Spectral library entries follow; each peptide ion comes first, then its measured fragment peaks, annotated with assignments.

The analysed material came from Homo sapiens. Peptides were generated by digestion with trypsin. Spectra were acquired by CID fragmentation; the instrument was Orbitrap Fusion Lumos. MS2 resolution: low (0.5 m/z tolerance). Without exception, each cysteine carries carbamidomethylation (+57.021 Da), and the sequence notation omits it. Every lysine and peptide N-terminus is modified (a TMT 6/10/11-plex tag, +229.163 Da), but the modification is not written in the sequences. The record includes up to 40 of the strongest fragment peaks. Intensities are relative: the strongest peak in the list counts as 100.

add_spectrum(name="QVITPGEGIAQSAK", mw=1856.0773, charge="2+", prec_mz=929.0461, mass=[358.21,376.34,457.31,458.39,570.39,571.37,627.49,628.46,662.46,671.47,672.42,733.46,734.42,847.63,865.43,873.04,876.44,880.83,885.47,886.56,893.69,896.49,897.41,898.44,903.58,904.58,907.58,911.63,912.44,920.58,954.58,1125.71,1186.69,1187.73,1287.70,1288.70,1400.83,1401.83,1500.82,1700.97], height=[24,11,35,11,34,16,11,8,8,49,31,9,8,8,15,8,9,8,12,9,9,8,44,13,21,12,44,36,12,13,10,9,53,100,18,35,10,21,20,10], ann=["b1","y1","b2","b2 iso1","b3","b3 iso1","","","y4","b4","","y5","","","","","","","y7-H2O","","","","","","y7","y7 iso1","","","","","b7","","y10","","y11","","y12","","",""])
Estimated confidence: 99%

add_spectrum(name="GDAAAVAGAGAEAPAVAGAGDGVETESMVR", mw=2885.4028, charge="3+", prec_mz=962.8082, mass=[492.22,521.24,615.41,621.45,705.72,714.43,715.33,722.31,723.32,755.20,785.38,790.84,819.57,823.79,851.42,854.59,885.38,913.50,914.48,927.41,933.32,939.89,941.40,945.26,950.52,951.18,954.45,1007.60,1019.28,1122.41,1155.03,1170.62,1179.51,1180.61,1241.68,1242.69,1298.12,1307.57,1308.61,1357.16], height=[26,22,22,69,38,41,30,31,28,88,32,84,39,25,53,26,32,26,39,61,24,25,53,40,38,34,23,29,28,28,25,46,46,21,78,43,22,69,40,100], ann=["y4","","b5","y5","b15++","b6","","y6","","b16++","b7","b17++","","y17++","y7","b19++","","b9","","","","","","","y8","","","y9","","y10","","b12","y11","y11 iso1","b13 or b27++","","b28-H2O++","y13","y13 iso1",""])
Estimated confidence: 99%